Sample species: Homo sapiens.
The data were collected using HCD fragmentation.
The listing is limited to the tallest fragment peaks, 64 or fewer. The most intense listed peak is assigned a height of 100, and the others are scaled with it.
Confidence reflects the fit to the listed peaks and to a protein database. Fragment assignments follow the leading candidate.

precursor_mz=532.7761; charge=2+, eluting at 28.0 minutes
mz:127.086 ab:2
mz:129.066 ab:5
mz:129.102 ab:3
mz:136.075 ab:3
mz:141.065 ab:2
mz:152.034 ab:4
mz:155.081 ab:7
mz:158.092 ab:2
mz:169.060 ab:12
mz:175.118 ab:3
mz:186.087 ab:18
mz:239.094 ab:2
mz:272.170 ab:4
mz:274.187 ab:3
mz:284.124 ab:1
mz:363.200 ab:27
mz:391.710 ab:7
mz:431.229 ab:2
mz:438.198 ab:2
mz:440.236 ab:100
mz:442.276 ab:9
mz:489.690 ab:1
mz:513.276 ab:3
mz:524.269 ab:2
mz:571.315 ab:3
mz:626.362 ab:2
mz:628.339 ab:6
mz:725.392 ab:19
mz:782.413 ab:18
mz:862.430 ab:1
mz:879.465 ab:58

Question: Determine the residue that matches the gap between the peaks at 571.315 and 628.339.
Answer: The difference is 57.024, which corresponds to glycine (G), residue mass 57.021.

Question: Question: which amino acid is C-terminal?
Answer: Arginine, i.e. R.

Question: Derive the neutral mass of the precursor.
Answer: The value is 1063.538 Da, the product of (m/z − 1.00728) and 2.

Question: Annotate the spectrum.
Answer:
  175.118 y1+ +R
  272.170 y2+ +P
  442.276 y4+ +GL
  571.315 y5+ +E
  628.339 y6+ +G
  725.392 y7+ +P
  363.200 y7++
  782.413 y8+ +G
  391.710 y8++
  879.465 y9+ +P
  440.236 y9++
  186.087 b2+ +GQ
  862.430 y9-NH3+
  431.229 y9-H2O++
  169.060 b2-NH3+
  158.092 a2+
  127.086 PG-CO internal
  155.081 PG internal
  284.124 PGE internal
  438.198 PGPGE internal

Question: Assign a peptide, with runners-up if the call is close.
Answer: GQPGPGEGLPR
How sure: confident
Other contenders: none found

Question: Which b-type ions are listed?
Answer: b2.

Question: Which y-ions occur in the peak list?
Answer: y1, y2, y4, y5, y6, y7, y8 and y9.

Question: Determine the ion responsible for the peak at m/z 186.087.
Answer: m/z 186.087 corresponds to b2+, i.e. the first 2 residues (GQ), charge 1+.